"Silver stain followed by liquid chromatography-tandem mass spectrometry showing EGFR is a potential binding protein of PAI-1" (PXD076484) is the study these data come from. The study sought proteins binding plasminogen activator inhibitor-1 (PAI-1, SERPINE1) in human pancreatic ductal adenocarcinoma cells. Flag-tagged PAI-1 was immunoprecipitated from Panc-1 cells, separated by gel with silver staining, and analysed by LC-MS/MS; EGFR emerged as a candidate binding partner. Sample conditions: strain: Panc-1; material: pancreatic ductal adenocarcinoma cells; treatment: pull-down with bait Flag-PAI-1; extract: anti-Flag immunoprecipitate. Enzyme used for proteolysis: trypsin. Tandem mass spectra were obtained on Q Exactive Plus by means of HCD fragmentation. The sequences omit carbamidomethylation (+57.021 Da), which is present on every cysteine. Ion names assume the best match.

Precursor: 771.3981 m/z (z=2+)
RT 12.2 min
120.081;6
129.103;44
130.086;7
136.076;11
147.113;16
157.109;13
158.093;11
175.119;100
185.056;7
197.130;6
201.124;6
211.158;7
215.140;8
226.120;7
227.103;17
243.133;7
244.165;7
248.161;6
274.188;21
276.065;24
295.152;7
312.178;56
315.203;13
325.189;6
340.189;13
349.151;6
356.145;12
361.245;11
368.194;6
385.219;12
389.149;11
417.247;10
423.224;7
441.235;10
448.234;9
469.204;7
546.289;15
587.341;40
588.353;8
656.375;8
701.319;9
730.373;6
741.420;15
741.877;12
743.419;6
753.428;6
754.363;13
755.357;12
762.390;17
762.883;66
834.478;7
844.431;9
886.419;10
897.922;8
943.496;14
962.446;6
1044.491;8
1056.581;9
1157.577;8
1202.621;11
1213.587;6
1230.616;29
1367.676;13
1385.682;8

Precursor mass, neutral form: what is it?
From (m/z − 1.00728) × 2 we get 1540.782 Da.

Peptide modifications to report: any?
No.

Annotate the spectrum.
175.119  y1 +R
312.178  y2 +H
886.419  y7
1044.491  y9 +SA
1157.577  y10 +I
1385.682  y12 +VE
385.219  b3 +RVE
656.375  b6 +ISA
753.428  b7 +P
1230.616  b11
1367.676  b12 +H
157.109  y1-18
158.093  y1-17
295.152  y2-17
368.194  b3-17
1213.587  b11-17
1202.621  a11
762.390  precursor-18(2+)
762.883  precursor-17(2+)
201.124  int. IS
215.140  int. EI-28
243.133  int. EI
349.151  int. SNF
120.081  Imm-F

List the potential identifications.
- RVEISAPSNFEHR, probability 99%